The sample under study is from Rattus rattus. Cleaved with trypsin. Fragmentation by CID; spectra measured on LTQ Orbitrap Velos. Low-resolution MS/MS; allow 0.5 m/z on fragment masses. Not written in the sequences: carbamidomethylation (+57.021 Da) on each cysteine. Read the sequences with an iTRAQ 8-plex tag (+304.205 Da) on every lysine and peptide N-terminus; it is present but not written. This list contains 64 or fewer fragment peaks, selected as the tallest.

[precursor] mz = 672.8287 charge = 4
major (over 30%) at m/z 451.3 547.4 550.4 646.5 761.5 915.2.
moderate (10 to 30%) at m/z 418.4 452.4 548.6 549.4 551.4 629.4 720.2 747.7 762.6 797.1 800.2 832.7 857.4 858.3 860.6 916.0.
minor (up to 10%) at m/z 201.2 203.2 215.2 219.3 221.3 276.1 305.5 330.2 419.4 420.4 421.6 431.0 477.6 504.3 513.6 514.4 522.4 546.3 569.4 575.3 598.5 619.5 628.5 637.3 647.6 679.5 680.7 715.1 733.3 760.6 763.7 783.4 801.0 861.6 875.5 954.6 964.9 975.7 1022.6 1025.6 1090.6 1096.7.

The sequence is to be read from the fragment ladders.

Precursor: m/z 672.8287; charge: 4+; neutral mass: 2687.286 Da.

y series, C-terminal residue first, counted from water plus a proton (19.018):
y1 451.3: +432.3 = K(+304.21)
y2 550.4: +99.1 = V
y3 679.5: +129.1 = E
y5 954.6: +275.1 = a gap that fits C(+57.02) + D, or F + Q, or M(+15.99) + Q (order open)
y6 1025.6: +71.0 = A
y7 1096.7: +71.1 = A
Remaining mass between the last y ion and MH+: 1591.6 = a stretch of undetermined residues

b ladder, starting at 1.007 for a proton, read from the N-terminus:
b1 418.4: +417.4 = L/I with the terminal +304.21
b2 547.4: +129.0 = E
b3 646.5: +99.1 = V
b4 761.5: +115.0 = D
b5 860.6: +99.1 = V
b6 975.7: +115.1 = D
b7 1090.6: +114.9 = D

Across the two ladders, b 1090.6 to the complement of y 1096.7: 502.0 = a stretch of undetermined residues

These singly charged ions give only part of the sequence: LEVDVDD(502.0 Da)AA(275.1 Da)EVK. Mass does not tell L from I, so L stands for either.

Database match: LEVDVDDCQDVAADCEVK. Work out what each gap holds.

Gap 502.0 -> C[Carbamidomethyl]QDV (502.185)
Gap 275.1 -> DC[Carbamidomethyl] (275.058)
Its calculated mass is 2687.288 Da, and the precursor gives 2687.286.

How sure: near certain, 99%
Fragment matches:
b(1)	418.4
b(1) M+1	419.4
y(4)^2	420.4
b(5)^2	431.0
y(1)	451.3
y(1) M+1	452.4
b(2)	547.4
y(2)	550.4
y(2) M+1	551.4
y(8)^2	598.5
b(3)-H2O	628.5
b(3)-NH3	629.4
b(3)	646.5
b(3) M+1	647.6
y(3)	679.5
y(10)^2	720.2
b(10)^2	747.7
b(4)	761.5
b(4) M+1	762.6
b(11)^2	797.1
y(11)^2	800.2
b(12)^2	832.7
y(12)^2	857.4
b(5)	860.6
b(5) M+1	861.6
y(13)^2	915.2
y(5)	954.6
y(14)^2	964.9
b(6)	975.7
y(6)	1025.6
b(7)	1090.6
y(7)	1096.7